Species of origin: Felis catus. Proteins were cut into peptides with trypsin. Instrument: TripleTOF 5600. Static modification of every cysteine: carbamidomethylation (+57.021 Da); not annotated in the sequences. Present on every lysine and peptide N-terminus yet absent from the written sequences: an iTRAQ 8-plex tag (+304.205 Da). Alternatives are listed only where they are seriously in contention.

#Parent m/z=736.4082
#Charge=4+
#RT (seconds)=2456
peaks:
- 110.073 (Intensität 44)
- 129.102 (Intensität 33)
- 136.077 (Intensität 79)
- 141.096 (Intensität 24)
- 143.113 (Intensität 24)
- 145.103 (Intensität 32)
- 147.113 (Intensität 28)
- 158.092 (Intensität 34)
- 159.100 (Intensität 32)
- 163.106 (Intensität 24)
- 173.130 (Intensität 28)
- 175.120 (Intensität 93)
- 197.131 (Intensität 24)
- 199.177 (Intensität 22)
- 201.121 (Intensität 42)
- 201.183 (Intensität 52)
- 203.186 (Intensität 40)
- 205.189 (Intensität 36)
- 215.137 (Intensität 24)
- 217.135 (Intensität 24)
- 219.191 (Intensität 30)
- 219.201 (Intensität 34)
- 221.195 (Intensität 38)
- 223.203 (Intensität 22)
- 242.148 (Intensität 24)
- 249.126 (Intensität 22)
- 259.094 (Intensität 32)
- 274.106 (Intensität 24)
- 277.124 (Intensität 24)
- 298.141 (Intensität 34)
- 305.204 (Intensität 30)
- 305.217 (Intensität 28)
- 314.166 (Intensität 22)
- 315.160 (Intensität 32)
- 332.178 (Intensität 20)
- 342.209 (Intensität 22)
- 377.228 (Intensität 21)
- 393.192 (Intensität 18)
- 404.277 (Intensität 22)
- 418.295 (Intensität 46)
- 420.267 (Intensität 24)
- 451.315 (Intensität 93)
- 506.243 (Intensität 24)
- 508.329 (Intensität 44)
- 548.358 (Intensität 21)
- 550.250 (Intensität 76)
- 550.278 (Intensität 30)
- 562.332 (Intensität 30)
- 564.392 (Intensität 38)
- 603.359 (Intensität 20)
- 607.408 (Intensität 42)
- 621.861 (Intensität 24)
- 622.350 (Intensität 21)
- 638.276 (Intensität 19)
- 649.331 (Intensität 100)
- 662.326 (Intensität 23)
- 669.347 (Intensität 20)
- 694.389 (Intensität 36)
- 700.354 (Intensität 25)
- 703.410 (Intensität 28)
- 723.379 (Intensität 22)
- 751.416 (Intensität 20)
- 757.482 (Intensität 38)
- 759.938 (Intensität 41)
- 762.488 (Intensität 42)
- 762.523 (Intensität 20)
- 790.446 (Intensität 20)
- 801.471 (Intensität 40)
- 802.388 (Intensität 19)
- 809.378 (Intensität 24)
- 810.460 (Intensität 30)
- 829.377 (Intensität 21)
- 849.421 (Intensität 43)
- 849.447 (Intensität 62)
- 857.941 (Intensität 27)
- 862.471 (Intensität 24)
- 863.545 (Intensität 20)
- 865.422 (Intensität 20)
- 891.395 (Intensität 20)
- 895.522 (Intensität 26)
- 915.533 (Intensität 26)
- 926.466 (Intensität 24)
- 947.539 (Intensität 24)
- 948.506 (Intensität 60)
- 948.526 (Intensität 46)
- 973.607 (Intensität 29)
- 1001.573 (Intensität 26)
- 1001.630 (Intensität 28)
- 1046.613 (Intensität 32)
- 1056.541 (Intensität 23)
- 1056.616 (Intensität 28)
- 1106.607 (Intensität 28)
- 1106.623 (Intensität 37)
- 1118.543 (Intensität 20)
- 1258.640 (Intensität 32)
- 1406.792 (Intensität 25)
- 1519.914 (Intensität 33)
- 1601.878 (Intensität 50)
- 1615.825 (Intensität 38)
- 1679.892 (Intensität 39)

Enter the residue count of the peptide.
Its length is 20 residues.

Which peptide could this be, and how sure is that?
TKYPGSYLTFEVVSLVPYDR
Estimated confidence: confident, 99%

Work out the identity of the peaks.
175.120	y(1)
649.331	y(5)
849.447	y(7)
948.506	y(8)
1001.630	b(3)
621.861	b(6)++
703.410	b(7)++
759.938	b(8)++
810.460	b(9)++
948.526	b(11)++
158.092	y(1)-NH3
694.389	b(7)-H2O++
751.416	b(8)-NH3++
801.471	b(9)-H2O++
136.077	imm(Y)

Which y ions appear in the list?
y1, y5, y7 and y8.

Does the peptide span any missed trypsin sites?
Yes: after K2 (1 in all).

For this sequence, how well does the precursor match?
Against the calculated m/z of 736.4085, the error is -0.5 ppm.